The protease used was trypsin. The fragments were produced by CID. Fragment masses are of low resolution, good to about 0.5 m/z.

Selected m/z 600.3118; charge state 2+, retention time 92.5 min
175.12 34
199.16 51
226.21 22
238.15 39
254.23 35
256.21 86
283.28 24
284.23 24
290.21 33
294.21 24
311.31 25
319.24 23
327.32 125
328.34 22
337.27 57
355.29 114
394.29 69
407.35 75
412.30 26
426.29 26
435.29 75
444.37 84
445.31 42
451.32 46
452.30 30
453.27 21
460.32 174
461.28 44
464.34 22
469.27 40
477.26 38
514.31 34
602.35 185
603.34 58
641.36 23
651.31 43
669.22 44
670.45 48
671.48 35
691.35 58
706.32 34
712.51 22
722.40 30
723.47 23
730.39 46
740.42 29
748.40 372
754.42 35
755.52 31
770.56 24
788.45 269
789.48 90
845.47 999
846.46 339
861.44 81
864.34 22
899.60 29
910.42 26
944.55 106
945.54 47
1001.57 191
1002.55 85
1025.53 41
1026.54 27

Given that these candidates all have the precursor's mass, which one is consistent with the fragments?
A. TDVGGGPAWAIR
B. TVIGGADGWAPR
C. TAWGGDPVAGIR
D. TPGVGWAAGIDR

Answer D: TPGVGWAAGIDR. Totals of matched b and y ions: 3 for A, 3 for B, 3 for C and 17 for D.

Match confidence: 99%
Identified fragments: 175.12 -> y1, 199.16 -> b2, 238.15 -> b3-H2O, 256.21 -> b3, 290.21 -> y2, 327.32 -> a4, 337.27 -> b4-H2O, 355.29 -> b4, 394.29 -> b5-H2O, 412.30 -> b5, 460.32 -> y4, 461.28 -> y4 M+1, 514.31 -> y5-NH3, 602.35 -> y6, 603.34 -> y6 M+1, 641.36 -> a7, 651.31 -> b7-H2O, 722.40 -> b8-H2O, 740.42 -> b8, 788.45 -> y7, 789.48 -> y7 M+1, 845.47 -> y8, 846.46 -> y8 M+1, 944.55 -> y9, 945.54 -> y9 M+1, 1001.57 -> y10, 1002.55 -> y10 M+1, 1025.53 -> b11, 1026.54 -> b11 M+1